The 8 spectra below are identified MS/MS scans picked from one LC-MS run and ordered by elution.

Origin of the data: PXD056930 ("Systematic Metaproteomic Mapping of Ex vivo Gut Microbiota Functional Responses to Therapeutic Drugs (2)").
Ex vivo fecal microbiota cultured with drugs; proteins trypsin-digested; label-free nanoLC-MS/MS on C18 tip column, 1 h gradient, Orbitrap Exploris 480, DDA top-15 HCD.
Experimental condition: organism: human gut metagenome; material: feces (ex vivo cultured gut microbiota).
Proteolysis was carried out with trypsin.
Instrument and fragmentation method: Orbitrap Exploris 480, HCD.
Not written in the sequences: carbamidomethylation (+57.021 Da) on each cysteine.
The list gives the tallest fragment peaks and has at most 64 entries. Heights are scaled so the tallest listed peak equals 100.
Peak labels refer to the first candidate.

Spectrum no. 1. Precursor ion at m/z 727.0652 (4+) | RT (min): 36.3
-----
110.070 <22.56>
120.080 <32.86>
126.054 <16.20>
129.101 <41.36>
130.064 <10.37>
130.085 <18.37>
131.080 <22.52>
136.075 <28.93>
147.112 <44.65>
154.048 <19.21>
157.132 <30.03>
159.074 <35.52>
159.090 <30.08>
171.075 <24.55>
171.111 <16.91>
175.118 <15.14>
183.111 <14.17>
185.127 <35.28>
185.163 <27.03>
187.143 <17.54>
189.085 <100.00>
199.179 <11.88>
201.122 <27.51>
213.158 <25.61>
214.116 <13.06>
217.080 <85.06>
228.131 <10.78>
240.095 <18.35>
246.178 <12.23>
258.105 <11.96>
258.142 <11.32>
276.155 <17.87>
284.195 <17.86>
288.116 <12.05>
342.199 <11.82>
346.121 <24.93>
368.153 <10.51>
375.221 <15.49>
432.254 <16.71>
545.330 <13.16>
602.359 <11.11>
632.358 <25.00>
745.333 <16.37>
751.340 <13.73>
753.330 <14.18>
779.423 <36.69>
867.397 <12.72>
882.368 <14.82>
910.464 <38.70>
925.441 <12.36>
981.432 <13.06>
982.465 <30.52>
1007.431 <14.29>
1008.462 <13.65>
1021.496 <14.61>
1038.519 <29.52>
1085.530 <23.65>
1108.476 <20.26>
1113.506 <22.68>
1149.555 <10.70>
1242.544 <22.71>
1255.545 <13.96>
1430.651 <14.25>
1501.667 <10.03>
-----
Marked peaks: 110.070 = H immonium; 120.080 = F immonium; 129.101 = y1-H2O; 130.085 = y1-NH3; 147.112 = y1; 159.090 = W immonium; 189.085 = a2; 217.080 = b2; 246.178 = y2; 346.121 = b3; 432.254 = y3; 745.333 = y12++; 867.397 = y14++; 1007.431 = y8; 1108.476 = y9; 1255.545 = y10
Suggested sequence: SEEVNEM[Oxidation]AEHPFPHFTSCCPAWVK (0.90)
Chemical formula: C127H181N33O40S3
Mass error: +0.4 ppm
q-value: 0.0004
Measured neutral mass: 2904.232 Da
Stretches of unproven order: S1-E2, V4-H10, P11-F12, P13-H14, S17-A21
Probable co-eluting peptide: VLEMGCYGIGVTR (2+), giving 175.118 = y1; 213.158 = b2; 342.199 = b3; 602.359 = y6; 925.441 = y8; 982.465 = y9; 1113.506 = y10; 1242.544 = y11

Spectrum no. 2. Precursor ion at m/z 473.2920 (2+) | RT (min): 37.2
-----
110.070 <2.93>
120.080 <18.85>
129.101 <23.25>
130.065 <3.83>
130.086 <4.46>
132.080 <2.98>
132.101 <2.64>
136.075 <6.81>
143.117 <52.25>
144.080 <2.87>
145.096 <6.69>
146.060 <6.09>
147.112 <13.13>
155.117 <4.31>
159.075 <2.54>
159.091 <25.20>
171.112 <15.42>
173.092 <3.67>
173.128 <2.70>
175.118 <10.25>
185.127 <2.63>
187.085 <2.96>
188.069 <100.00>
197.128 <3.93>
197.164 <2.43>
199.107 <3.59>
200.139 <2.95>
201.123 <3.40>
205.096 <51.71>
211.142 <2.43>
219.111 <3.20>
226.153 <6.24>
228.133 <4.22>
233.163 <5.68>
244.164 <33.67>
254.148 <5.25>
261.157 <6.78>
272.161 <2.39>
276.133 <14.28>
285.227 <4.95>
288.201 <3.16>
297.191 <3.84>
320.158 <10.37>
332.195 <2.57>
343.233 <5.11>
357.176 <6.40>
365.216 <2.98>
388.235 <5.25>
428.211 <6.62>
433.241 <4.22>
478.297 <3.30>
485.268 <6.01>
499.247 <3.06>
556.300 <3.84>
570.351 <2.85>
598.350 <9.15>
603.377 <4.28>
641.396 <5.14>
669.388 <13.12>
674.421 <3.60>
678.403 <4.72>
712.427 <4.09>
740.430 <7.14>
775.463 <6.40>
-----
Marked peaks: 120.080 = F immonium; 129.101 = y1-H2O; 130.086 = y1-NH3; 143.117 = a2; 147.112 = y1; 171.112 = b2; 226.153 = y2-H2O; 244.164 = y2; 254.148 = b3-H2O; 272.161 = b3; 320.158 = int TAF; 332.195 = int AFI; 343.233 = y3; 388.235 = y7++; 433.241 = int LTAF; 603.377 = y5; 674.421 = y6; 775.463 = y7
Suggested sequence: GLTAFIVPK (0.85)
Chemical formula: C46H76N10O11
Mass error: -0.1 ppm
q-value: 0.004
Measured neutral mass: 944.569 Da
Stretches of unproven order: G1-L2, F5-I6

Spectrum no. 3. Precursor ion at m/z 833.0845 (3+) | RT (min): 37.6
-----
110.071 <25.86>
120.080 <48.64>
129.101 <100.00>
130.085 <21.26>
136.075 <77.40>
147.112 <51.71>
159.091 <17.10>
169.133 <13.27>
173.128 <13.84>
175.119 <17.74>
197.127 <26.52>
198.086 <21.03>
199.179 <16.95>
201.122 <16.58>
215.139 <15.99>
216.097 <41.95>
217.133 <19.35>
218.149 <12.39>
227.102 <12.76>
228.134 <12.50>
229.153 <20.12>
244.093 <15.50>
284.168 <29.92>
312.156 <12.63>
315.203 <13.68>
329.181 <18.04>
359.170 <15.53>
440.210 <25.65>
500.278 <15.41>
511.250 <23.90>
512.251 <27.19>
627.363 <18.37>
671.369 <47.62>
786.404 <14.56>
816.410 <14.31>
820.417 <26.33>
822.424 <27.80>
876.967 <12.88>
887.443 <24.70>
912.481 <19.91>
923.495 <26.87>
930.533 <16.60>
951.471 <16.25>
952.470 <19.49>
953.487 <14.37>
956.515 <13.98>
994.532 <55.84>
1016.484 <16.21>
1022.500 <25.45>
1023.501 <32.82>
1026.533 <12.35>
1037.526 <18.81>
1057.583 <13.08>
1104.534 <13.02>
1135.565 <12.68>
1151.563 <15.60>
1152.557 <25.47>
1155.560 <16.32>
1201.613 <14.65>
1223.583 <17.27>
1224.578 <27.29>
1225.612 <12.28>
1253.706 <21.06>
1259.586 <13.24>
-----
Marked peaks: 110.071 = H immonium; 120.080 = F immonium; 129.101 = y1-H2O; 130.085 = y1-NH3; 147.112 = y1; 199.179 = a2; 201.122 = y2-NH3; 218.149 = y2; 312.156 = int DPV; 329.181 = y3-H2O; 359.170 = int PFN; 440.210 = int DPVQ; 671.369 = y6; 786.404 = y7; 887.443 = y8; 923.495 = b8; 930.533 = b9-CH4SO; 994.532 = b9; 1016.484 = y9
Suggested sequence: ILLHM[Oxidation]IDAAPFNEETDPVQEAK (0.90)
Chemical formula: C110H173N27O37S
Mass error: +4.4 ppm
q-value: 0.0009
Measured neutral mass: 2496.232 Da
Stretches of unproven order: I1-A8, P10-E13, P17-E20

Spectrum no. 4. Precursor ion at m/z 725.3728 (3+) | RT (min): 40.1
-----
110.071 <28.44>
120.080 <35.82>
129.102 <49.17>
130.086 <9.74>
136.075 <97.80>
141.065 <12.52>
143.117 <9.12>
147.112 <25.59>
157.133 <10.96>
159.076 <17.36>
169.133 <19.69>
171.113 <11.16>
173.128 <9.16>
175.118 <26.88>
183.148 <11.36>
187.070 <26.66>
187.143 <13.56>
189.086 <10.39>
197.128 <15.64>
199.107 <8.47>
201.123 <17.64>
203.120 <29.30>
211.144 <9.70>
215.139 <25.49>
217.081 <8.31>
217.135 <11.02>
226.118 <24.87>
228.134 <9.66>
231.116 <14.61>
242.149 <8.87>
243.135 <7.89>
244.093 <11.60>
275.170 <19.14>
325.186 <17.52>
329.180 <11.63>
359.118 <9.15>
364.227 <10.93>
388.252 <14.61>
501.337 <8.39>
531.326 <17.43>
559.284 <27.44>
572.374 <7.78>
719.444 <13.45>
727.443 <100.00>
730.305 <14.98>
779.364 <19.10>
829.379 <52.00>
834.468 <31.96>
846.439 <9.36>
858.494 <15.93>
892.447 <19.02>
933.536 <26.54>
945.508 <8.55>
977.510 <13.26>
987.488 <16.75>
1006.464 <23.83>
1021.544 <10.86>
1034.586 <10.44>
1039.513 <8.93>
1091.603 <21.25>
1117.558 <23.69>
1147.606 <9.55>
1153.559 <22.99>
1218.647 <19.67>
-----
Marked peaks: 110.071 = H immonium; 136.075 = Y immonium; 175.118 = y1; 228.134 = int GAV; 325.186 = int PLN; 364.227 = y7++; 531.326 = y5; 559.284 = y10-H2O++; 727.443 = y7; 730.305 = b7; 829.379 = b8; 858.494 = y8; 1021.544 = y9; 1039.513 = b10; 1153.559 = b11
Suggested sequence: TAYEHGAVPLNYMPVVGVTR (0.90)
Chemical formula: C98H152N26O28S
Mass error: -1.1 ppm
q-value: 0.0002
Measured neutral mass: 2173.097 Da
Stretches of unproven order: T1-A7, P9-L10, P14-V15, V16-T19

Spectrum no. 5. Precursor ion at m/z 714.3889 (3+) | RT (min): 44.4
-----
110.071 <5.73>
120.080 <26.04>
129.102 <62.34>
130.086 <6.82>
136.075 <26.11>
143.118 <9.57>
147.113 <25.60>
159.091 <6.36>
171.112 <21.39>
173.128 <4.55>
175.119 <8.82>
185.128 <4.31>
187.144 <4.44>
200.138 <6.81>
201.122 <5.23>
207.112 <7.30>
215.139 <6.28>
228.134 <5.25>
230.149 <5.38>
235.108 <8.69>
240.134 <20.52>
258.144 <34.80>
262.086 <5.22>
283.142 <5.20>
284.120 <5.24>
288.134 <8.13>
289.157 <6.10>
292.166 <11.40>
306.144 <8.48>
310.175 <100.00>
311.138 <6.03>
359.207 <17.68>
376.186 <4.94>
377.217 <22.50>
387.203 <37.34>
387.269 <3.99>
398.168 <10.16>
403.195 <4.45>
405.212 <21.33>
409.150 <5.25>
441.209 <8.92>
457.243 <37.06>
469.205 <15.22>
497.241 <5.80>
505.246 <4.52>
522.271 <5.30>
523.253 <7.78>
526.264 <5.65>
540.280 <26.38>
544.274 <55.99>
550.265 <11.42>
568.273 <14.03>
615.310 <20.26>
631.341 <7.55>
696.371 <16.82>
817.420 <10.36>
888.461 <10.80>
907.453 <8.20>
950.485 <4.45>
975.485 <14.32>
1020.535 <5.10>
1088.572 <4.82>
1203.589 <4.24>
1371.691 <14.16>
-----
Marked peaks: 159.091 = W immonium; 175.119 = y1; 387.269 = y3; 631.341 = y5; 817.420 = y6; 888.461 = y7; 950.485 = y17++; 975.485 = y8; 1088.572 = y9; 1203.589 = y10; 1371.691 = y12
Suggested sequence: KLGLETKPADLSAWEDIVR (0.90)
Chemical formula: C96H157N25O30
Mass error: -3.7 ppm
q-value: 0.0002
Measured neutral mass: 2140.145 Da
Stretches of unproven order: K1-L2, G3-K7, P8-A9, E15-D16, I17-V18

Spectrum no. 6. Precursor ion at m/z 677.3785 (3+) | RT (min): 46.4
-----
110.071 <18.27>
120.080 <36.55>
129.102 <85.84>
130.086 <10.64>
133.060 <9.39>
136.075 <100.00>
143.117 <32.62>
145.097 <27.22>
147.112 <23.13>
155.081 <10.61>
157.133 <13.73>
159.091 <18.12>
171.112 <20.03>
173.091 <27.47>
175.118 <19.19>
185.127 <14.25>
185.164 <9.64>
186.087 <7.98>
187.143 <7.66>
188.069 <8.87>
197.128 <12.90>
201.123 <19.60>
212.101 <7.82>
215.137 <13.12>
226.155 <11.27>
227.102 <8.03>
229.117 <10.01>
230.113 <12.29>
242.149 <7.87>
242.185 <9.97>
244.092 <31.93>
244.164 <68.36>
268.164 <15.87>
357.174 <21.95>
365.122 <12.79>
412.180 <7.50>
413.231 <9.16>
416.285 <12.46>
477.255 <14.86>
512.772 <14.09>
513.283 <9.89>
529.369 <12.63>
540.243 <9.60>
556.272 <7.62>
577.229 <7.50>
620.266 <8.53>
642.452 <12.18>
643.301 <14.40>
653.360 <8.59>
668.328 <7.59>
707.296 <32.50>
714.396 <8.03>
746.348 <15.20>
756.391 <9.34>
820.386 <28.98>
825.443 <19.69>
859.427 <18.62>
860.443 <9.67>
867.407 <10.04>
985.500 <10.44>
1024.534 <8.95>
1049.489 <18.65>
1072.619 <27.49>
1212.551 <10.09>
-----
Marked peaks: 129.102 = y1-H2O; 130.086 = y1-NH3; 143.117 = a2; 147.112 = y1; 171.112 = b2; 416.285 = y4; 529.369 = y5; 642.452 = y6; 746.348 = b7; 859.427 = b8; 1072.619 = y10
Suggested sequence: AVM[Oxidation]DKGQLVSDDIIIGLVK (0.90)
Chemical formula: C89H156N22O29S
Mass error: +0.4 ppm
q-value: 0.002
Measured neutral mass: 2029.114 Da
Stretches of unproven order: A1-V2, M3-Q7, S10-I13, G16-V18
Probable co-eluting peptide: ATLKPEGQQALDQLYTQLSNM[Oxidation]DPK (4+), giving 173.091 = b2; 244.164 = y2; 620.266 = y5; 707.296 = y6; 820.386 = y7; 825.443 = b8; 1024.534 = b10; 1049.489 = y9; 1212.551 = y10

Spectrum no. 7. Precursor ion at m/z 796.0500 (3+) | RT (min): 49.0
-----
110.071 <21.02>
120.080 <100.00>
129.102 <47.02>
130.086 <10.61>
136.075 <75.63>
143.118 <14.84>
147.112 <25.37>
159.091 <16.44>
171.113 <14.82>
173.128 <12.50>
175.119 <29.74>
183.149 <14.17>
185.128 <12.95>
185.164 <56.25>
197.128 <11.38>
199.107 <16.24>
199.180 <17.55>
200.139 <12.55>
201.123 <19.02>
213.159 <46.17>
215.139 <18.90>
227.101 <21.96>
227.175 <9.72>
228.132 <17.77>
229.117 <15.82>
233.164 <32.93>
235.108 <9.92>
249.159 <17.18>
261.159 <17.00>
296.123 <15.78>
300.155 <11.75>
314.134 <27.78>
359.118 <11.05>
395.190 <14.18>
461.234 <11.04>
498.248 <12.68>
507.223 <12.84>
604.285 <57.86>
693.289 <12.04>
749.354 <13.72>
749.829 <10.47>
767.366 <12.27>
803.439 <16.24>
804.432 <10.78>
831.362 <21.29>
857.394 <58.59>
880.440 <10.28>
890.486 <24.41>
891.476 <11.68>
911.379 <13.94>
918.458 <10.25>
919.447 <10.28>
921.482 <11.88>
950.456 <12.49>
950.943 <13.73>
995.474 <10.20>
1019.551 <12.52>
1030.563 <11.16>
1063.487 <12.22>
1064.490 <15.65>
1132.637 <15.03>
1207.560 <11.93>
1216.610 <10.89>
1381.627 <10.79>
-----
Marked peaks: 120.080 = F immonium; 136.075 = Y immonium; 175.119 = y1; 233.164 = a2; 261.159 = b2; 296.123 = int PES-H2O; 314.134 = int PES; 498.248 = y8++; 507.223 = int PFFD; 604.285 = y10++; 857.394 = y14++; 950.456 = y16++; 995.474 = y8; 1063.487 = y18++; 1207.560 = y10
Suggested sequence: FLPESVPFFDPDTYTDRSPR (0.85)
Chemical formula: C110H156N26O34
Mass error: +0.2 ppm
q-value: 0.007
Measured neutral mass: 2385.128 Da
Stretches of unproven order: F1-L2, P3-E4, S5-V6, P7-D10, P11-D12, T13-P19

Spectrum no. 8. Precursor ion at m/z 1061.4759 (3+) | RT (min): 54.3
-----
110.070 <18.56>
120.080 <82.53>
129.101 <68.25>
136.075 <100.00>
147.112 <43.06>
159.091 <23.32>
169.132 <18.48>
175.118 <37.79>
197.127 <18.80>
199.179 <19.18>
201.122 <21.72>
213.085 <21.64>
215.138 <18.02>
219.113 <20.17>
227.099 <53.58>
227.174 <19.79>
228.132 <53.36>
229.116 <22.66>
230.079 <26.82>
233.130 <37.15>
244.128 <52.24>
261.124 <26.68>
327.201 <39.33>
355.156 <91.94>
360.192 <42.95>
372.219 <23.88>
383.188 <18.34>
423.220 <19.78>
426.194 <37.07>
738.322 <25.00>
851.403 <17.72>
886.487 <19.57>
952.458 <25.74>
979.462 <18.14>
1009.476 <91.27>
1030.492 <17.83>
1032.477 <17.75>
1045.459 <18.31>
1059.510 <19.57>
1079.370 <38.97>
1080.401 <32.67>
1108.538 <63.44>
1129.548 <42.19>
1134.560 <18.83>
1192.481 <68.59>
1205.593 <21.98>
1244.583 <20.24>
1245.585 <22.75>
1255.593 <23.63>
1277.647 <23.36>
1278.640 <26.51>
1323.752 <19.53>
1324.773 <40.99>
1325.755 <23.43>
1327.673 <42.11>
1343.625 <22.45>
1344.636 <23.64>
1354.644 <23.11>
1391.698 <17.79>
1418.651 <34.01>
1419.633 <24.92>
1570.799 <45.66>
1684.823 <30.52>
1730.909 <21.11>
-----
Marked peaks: 120.080 = F immonium; 129.101 = y1-H2O; 136.075 = Y immonium; 147.112 = y1; 197.127 = b2-CH4SO; 233.130 = a2; 261.124 = b2; 355.156 = int PEQ; 360.192 = b3; 423.220 = y3; 426.194 = int PEQA; 738.322 = y6; 851.403 = y7; 952.458 = y8; 1009.476 = y9; 1108.538 = y10; 1192.481 = b10; 1255.593 = y11; 1354.644 = y12-CH4SO; 1418.651 = y12
Suggested sequence: M[Oxidation]IVEGECDELPEQAFYM[Oxidation]VGTIDEAFEK (0.90)
Chemical formula: C138H208N30O50S3
Mass error: +7.6 ppm
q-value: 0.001
Measured neutral mass: 3181.406 Da
Stretches of unproven order: M1-I2, E4-L10, P11-F15, D22-A24, F25-E26